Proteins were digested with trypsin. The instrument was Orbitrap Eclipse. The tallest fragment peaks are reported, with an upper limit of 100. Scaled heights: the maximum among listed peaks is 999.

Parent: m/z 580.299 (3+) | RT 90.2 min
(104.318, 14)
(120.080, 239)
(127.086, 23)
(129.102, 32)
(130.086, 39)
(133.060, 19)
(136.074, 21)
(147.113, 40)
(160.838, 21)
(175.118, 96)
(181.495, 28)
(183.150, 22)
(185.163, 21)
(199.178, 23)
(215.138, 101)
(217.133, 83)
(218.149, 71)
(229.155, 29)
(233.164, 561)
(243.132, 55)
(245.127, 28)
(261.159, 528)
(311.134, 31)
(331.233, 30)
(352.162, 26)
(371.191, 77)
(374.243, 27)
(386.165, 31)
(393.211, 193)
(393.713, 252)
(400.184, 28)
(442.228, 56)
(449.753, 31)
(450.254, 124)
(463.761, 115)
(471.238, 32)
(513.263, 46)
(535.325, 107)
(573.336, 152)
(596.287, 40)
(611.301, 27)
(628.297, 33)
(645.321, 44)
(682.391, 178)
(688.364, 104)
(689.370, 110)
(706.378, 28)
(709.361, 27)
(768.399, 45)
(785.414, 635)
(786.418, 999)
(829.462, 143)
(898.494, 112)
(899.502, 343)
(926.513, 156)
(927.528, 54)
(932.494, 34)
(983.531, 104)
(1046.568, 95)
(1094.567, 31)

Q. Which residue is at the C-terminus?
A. K, that is, lysine.

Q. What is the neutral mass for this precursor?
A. The neutral mass is 1737.875 Da, from (m/z − 1.00728) × 3.

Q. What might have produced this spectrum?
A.
1. LEQAADQGPFFGFIAK (0.99)

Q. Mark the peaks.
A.
147.113  y1
218.149  y2
331.233  y3
535.325  y5
682.391  y6
829.462  y7
926.513  y8
463.761  y8^2+
983.531  y9
243.132  b2
371.191  b3
442.228  b4
513.263  b5
628.297  b6
129.102  y1-H2O
130.086  y1-NH3
1094.567  y10-NH3
215.138  a2
352.162  FFG internal
386.165  QAAD internal
400.184  EQAA internal
596.287  PFFGF internal
120.080  imm(F)
Likely interfering peptide: IFLPDGLLDR, 2+, precursor 579.83. Ions: y1 175.118, b2 261.159, b3 374.243, y5 573.336, y6 688.364, y7 785.414, y8 898.494